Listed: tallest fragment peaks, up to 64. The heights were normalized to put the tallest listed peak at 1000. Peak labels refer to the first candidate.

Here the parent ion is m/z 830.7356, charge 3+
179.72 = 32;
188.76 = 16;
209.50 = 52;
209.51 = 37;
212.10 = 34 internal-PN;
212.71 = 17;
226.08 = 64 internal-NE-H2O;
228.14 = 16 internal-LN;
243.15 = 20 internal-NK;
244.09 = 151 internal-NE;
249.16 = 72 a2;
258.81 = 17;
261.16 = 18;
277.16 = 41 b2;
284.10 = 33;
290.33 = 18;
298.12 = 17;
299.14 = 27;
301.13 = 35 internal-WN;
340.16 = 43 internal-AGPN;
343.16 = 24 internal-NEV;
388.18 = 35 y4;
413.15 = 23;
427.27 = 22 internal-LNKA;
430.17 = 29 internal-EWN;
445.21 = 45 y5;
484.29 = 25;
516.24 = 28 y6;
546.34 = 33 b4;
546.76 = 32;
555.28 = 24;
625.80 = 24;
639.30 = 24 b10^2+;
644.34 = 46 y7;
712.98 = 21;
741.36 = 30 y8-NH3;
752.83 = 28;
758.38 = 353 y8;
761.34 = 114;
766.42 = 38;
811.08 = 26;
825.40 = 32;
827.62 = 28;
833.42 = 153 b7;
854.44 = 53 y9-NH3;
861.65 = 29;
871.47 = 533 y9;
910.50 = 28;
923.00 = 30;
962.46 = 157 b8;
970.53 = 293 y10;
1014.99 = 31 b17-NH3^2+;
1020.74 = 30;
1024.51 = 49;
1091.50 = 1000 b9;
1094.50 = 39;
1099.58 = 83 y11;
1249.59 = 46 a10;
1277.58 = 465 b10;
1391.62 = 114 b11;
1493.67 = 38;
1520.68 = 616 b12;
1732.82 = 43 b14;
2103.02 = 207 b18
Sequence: YIIRGDDEEWNEVLNKAGPNAS (0.99)
Calculated monoisotopic mass: 2489.1823 Da | Mass error: +1.1 ppm | Explained intensity: 84% | Backbone bonds with an ion: 14 of 21 | Measured neutral mass: 2489.185 Da | Order not shown by the fragments: Y1-I2, I3-R4, G5-D7, P19-S22

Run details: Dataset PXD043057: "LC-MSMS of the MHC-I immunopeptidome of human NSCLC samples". The sample was obtained from Homo sapiens. Frozen tumor tissue homogenized in CHAPS lysis buffer; MHC I complexes immunoprecipitated with W6/32 antibody beads, acid-eluted, peptides desalted on C18 stage tips; label-free nanoLC-MS/MS (C18, positive mode) on Q Exactive HF or Orbitrap Exploris 480. Conditions of this sample: material: lung tumor tissue; clinical group: non-small cell lung carcinoma; extract: MHC class I immunoprecipitation (W6/32), eluted peptides. The analysis was done without digesting the sample with a protease.